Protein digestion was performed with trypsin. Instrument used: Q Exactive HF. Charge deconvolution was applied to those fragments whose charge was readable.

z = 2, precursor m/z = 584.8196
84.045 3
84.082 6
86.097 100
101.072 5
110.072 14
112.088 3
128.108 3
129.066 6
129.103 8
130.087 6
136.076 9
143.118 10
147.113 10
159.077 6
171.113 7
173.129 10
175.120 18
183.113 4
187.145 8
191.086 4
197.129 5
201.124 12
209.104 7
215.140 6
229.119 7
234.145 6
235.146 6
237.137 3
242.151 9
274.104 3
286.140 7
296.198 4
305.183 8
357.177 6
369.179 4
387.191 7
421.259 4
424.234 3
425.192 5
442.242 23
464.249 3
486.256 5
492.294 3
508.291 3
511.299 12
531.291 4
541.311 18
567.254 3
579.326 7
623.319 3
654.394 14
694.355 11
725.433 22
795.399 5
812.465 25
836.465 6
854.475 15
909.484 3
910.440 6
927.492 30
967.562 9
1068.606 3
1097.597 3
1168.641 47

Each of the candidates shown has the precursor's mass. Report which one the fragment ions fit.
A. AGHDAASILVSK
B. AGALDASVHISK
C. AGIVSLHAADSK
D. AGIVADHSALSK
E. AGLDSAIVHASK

(E)

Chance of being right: 99%
Peak labels: {"86.097": "imm(L/I)", "1168.641": "parent+", "927.492": "y9+", "812.465": "y8+", "442.242": "y4+", "725.433": "y7+", "541.311": "y5+", "110.072": "imm(H)", "654.394": "y6+", "201.124": "int. LD-CO", "143.118": "int. GL-CO", "147.113": "y1+", "242.151": "b3+", "305.183": "y3+", "129.103": "y1-H2O+", "209.104": "int. HA", "229.119": "int. LD", "286.140": "int. GLD", "387.191": "int. LDSA", "171.113": "int. GL", "357.177": "b4+", "159.077": "int. SA", "84.082": "imm(K-NH3)", "129.066": "b2+", "130.087": "y1-NH3+", "234.145": "y2+", "101.072": "a2+", "421.259": "int. AIVH", "1097.597": "y11+", "424.234": "y4-H2O+", "274.104": "int. DSA", "237.137": "int. VH", "909.484": "y9-H2O+", "464.249": "y9++"}